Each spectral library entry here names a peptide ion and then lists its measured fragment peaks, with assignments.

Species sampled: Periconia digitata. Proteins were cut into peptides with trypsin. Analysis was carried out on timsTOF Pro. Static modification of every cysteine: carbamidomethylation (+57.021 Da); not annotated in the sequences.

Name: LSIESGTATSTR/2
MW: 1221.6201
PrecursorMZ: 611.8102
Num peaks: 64
121.507 2
243.129 2
302.169 2
314.201 4 b3
330.160 5
347.149 2
416.244 2
417.192 3
425.234 3 b4-H2O
441.769 2
443.225 7
455.214 5 y9++
464.246 5 y4
469.193 2
480.714 3
485.256 2
490.221 2
495.257 2
497.212 4
497.778 3
502.756 5 y10-H2O++
535.282 8 y5
546.268 2 y11-H2O++
557.256 3
559.244 3
563.275 2
588.309 4
590.267 3
594.306 4
636.330 13 y6
652.319 2
653.308 4
675.330 3 y7-H2O
689.383 3
693.348 60 y7
696.340 3
734.871 2
741.371 3 b8-H2O
759.365 2
762.360 5 y8-H2O
767.380 2
780.380 100 y8
789.466 2
794.377 2
860.457 2
891.409 3 y9-H2O
908.442 2
909.425 88 y9
926.481 2
929.496 8
932.493 2
978.433 7
982.416 3
986.476 4
987.500 3
994.552 2
1022.500 43 y10
1091.507 5 y11-H2O
1109.526 24 y11
1126.499 2
1204.600 7
1222.611 57
1224.593 7
1821.824 3
Reliability: confident

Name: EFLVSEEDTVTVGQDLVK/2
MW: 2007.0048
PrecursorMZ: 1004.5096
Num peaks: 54
277.117 3 b2
344.195 2
348.188 1
372.187 1 b3-H2O
390.199 4 b3
471.256 1 b4-H2O
475.296 1
489.266 14 b4
576.294 1 b5
653.339 1
659.363 26 y6
687.336 4 b6-H2O
705.343 6 b6
758.430 6 y7
760.434 2
800.896 2 y15-H2O++
802.366 1
816.380 4 b7-H2O
825.346 1
834.378 3 b7
843.479 1
854.392 2
859.478 29 y8
861.378 1
883.414 1
889.384 1
949.433 2
958.553 2 y9
995.498 2 precursor-H2O++
996.003 5 precursor-NH3++
1002.240 1
1032.359 1
1050.473 3 b9
1059.600 3 y10
1103.528 1
1113.499 2
1131.538 2 b10-H2O
1149.520 1 b10
1153.594 3
1174.624 8 y11
1214.543 1
1250.581 2 b11
1303.640 1 y12
1313.607 3
1331.627 1 b12-H2O
1332.626 3
1349.645 2 b12
1519.744 6 y14
1521.757 2
1549.783 1
1618.803 2 y15
1715.833 3
1731.849 3
2008.007 100 precursor
Reliability: confident

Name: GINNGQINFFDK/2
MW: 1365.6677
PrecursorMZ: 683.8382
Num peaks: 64
285.153 7 b3
397.153 5
399.190 8 b4
409.206 17 y3
414.167 7 internal NNGQ
419.190 5
422.162 5
437.178 5
492.215 5
499.264 4
533.189 8
534.251 5
550.211 8
556.271 29 y4
563.324 4
566.274 5
567.244 18 b6-NH3
577.722 5
581.759 7
589.776 6 y10-H2O++
599.287 5
604.277 5
636.298 6
653.306 39
658.290 14
662.318 5
666.314 4
670.312 90 y5
674.829 25 precursor-H2O++
676.323 6
680.317 11
690.381 5
697.358 6 b7
737.282 6
761.326 5
779.384 5
783.396 94 y6
793.375 8
803.458 9
822.374 6
845.398 7
894.435 10 y7-NH3
911.455 33 y7
941.441 9 b9-NH3
958.447 9
968.476 100 y8
988.528 7
1051.466 5
1065.493 8 y9-NH3
1077.480 5
1082.523 46 y9
1089.567 9
1093.508 6
1162.756 7
1179.540 49 y10-NH3
1190.604 7
1196.565 69 y10
1207.545 5
1303.595 12
1320.624 12
1332.616 20
1349.651 65
1366.661 27 precursor
1901.890 8
Reliability: confident